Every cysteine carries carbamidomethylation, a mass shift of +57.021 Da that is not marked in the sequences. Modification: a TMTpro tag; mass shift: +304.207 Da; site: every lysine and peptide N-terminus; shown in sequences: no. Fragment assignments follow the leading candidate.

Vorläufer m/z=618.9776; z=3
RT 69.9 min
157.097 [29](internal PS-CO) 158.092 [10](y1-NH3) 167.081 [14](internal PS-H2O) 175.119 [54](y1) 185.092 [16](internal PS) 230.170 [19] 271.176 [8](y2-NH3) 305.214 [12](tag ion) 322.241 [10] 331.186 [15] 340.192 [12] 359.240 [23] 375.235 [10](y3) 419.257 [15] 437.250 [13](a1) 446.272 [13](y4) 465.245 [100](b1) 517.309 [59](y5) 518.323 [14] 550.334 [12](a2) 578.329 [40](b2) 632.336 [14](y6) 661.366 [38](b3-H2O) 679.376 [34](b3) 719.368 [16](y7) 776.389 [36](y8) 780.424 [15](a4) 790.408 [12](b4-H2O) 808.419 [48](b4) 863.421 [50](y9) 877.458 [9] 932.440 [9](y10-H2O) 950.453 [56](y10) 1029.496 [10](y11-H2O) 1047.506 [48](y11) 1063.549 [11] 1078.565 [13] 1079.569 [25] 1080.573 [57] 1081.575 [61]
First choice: CLTEPSSGSDAASIR (near certain)
Modifications: only the fixed ones | Error: -0.2 ppm | Bond coverage: 13 of 14 | Source protein: Very long-chain specific acyl-CoA dehydrogenase, mitochondrial (ACADVL, P49748) | Protein positions: 215-229 | Organism: Homo sapiens | Precursor neutral mass: 1853.911 Da | Stretches of unproven order: S13-I14

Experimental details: The sample comes from Homo sapiens. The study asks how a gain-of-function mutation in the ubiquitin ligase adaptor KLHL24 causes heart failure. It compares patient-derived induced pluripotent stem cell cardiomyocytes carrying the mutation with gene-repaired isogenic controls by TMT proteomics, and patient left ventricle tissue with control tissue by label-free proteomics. Digestion protease: trypsin. Fragment spectra were generated by HCD and measured on Orbitrap Exploris 480.